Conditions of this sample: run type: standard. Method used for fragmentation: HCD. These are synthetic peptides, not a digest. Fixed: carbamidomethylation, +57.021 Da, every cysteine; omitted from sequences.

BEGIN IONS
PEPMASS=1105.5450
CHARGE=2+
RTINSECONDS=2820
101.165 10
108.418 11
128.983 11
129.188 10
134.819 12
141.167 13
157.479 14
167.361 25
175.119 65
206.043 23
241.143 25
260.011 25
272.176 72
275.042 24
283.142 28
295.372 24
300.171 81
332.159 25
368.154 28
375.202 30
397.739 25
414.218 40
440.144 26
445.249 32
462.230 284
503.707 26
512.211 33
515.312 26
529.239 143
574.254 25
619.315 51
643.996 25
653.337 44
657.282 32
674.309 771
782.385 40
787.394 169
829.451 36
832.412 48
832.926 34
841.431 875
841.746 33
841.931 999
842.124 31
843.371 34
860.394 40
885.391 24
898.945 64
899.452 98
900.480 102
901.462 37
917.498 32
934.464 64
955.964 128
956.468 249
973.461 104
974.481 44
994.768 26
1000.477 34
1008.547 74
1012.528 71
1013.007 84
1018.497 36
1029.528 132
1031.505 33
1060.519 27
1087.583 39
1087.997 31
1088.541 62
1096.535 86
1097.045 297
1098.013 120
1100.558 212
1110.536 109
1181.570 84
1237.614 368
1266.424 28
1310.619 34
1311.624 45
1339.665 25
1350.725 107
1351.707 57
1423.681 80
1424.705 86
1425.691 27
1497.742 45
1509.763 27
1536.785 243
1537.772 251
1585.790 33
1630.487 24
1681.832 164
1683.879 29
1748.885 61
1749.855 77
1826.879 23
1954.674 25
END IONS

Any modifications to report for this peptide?
None.

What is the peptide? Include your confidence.
WLNDPSFIHAELIPDSAER
Conf.: almost certain

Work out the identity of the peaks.
y1 = 175.119, a2 = 272.176, b2 = 300.171, int PSF = 332.159, y3 = 375.202, b3 = 414.218, y4 = 462.230, b4-NH3 = 512.211, b4 = 529.239, y11^2 = 619.315, int PSFIHA = 653.337, y6-NH3 = 657.282, y6 = 674.309, y7 = 787.394, y15-H2O^2 = 832.412, y15-NH3^2 = 832.926, y15^2 = 841.431, y15^2+i = 841.931, b7-NH3 = 843.371, b7 = 860.394, y16^2 = 898.945, y16^2+i = 899.452, y8 = 900.480, y17^2 = 955.964, y17^2+i = 956.468, b8 = 973.461, b18^2 = 1018.497, y9 = 1029.528, prec-H2O^2 = 1096.535, prec-NH3^2 = 1097.045, y10 = 1100.558, b9 = 1110.536, b10 = 1181.570, y11 = 1237.614, b11 = 1310.619, b11+i = 1311.624, b12 = 1423.681, b13 = 1536.785, y15 = 1681.832, b15 = 1748.885